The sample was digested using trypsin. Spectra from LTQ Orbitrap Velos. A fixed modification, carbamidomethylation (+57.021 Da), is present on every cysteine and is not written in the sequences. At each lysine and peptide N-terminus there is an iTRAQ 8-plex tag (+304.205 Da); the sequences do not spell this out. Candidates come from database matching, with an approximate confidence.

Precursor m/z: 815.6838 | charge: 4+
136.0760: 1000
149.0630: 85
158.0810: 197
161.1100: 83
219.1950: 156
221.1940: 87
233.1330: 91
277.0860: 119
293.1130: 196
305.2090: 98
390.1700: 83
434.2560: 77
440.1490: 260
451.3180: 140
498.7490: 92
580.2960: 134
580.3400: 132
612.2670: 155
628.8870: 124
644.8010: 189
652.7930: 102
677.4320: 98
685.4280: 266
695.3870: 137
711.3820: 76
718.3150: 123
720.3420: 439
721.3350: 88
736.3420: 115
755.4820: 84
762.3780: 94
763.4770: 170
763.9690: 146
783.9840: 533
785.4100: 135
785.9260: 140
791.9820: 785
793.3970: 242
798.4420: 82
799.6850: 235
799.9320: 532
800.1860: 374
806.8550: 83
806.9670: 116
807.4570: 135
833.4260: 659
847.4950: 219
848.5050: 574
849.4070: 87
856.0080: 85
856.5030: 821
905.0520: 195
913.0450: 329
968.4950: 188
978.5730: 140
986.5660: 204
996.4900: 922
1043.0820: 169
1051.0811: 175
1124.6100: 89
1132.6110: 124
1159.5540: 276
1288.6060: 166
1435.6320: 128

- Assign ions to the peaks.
  136.0760,immonium Y
293.1130,internal YE
434.2560,b1
451.3180,y1
677.4320,y6²⁺
695.3870,y3
720.3420,b4
755.4820,y8²⁺
783.9840,y9²⁺
833.4260,b5
848.5050,y10²⁺
905.0520,y11²⁺
968.4950,a6
986.5660,y12²⁺
996.4900,b6
1051.0811,y13²⁺
1132.6110,y14²⁺
1159.5540,b7
1288.6060,b8

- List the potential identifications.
  EGNDLYYEM(+31.99)IEGGVIKIDEK
Confidence: very likely, 90%
Runners-up: nothing close

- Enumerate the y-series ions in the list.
  y1, y3, y6, y8, y9, y10, y11, y12, y13 and y14.

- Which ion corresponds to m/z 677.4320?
  The ion y6²⁺ accounts for m/z 677.4320: the last 6 residues (IKIDEK), charge 2+.

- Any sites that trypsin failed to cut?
  Yes; the enzyme missed 1, after K16.